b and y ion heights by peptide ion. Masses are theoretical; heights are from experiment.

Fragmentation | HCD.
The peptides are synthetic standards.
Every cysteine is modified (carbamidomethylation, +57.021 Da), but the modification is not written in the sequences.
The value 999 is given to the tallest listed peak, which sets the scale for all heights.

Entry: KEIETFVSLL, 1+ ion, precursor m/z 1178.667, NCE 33
258.145/400 "b2"
371.229/500 "b3"
500.271/360 "b4"
601.319/360 "b5"
748.388/999 "b6"
847.456/869 "b7"
934.488/589 "b8"
1047.572/370 "b9"

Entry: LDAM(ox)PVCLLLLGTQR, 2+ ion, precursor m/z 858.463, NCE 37
175.119/120 "y1"
229.118/519 "b2"
300.155/739 "b3"
303.178/30 "y2"
404.225/40 "y3"
447.191/110 "b4"
461.247/270 "y4"
574.331/230 "y5"
635.371/20 "y11++"
687.415/240 "y6"
800.499/250 "y7"
913.583/160 "y8"
916.427/20 "b8"
1073.614/440 "y9"
1172.682/110 "y10"
1269.735/999 "y11"

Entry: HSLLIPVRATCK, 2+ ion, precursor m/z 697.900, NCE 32
147.113/70 "y1"
225.098/649 "b2"
307.143/50 "y2"
338.182/260 "b3"
416.229/20 "y7++"
451.266/370 "b4"
564.350/230 "b5"
624.848/90 "b11++"
629.371/50 "y11++"
831.451/999 "y7"
944.535/420 "y8"
1057.619/340 "y9"
1170.703/450 "y10"
1257.735/380 "y11"

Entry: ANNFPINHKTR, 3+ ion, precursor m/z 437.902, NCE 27
175.119/20 "y1"
186.087/160 "b2"
271.164/20 "y4++"
276.167/30 "y2"
300.130/50 "b3"
328.185/50 "y5++"
384.727/70 "y6++"
404.262/40 "y3"
433.254/999 "y7++"
447.199/10 "b4"
506.788/270 "y8++"
541.320/40 "y4"
563.809/170 "y9++"
569.294/20 "b10++"
620.831/50 "y10++"
655.363/90 "y5"
768.448/30 "y6"
865.500/120 "y7"

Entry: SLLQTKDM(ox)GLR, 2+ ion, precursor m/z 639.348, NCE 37
175.119/310 "y1"
201.123/999 "b2"
288.203/20 "y2"
314.207/200 "b3"
345.224/100 "y3"
368.195/20 "y6++"
418.718/40 "y7++"
482.748/40 "y8++"
492.260/280 "y4"
539.290/130 "y9++"
595.832/20 "y10++"
607.287/90 "y5"
735.382/180 "y6"
786.436/20 "b7"
836.429/480 "y7"
964.488/230 "y8"
1077.572/110 "y9"

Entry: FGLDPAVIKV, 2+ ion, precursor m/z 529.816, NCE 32
118.086/40 "y1"
205.097/589 "b2"
246.181/440 "y2"
313.715/230 "y6++"
318.181/360 "b3"
359.265/260 "y3"
433.208/330 "b4"
458.334/80 "y4"
529.371/110 "y5"
626.424/999 "y6"
700.366/130 "b7"
741.451/290 "y7"
813.451/60 "b8"
854.535/120 "y8"
911.556/420 "y9"